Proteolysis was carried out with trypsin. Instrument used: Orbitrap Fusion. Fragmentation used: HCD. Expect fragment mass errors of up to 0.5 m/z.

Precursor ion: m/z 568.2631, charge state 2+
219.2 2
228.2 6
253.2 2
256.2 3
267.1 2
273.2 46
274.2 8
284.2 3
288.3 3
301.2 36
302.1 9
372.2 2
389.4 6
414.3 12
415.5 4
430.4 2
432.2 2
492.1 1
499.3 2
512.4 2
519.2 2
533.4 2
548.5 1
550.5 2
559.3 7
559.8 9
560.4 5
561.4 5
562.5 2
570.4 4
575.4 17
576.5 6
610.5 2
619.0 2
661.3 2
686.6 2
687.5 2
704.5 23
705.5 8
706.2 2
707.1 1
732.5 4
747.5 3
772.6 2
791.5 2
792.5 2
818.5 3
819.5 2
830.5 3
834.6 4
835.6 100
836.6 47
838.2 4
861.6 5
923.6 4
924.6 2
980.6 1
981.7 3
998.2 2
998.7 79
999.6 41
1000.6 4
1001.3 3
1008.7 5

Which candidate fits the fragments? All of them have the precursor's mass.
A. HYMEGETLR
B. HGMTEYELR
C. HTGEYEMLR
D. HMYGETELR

Result: A, HYMEGETLR. b and y ions that find a matching peak: 11 for A, 3 for B, 5 for C and 5 for D.

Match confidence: 99%
Fragment assignments:
a2 273.2
b2 301.2
y3 389.4
b3-H2O 414.3
b3-H2O isotope 415.5
b3 432.2
b4 561.4
b4 isotope 562.5
y5 575.4
y5 isotope 576.5
y6-H2O 686.6
y6 704.5
y6 isotope 705.5
b6 747.5
y7-NH3 818.5
y7-NH3 isotope 819.5
b7-H2O 830.5
y7 835.6
y7 isotope 836.6
y8 998.7
y8 isotope 999.6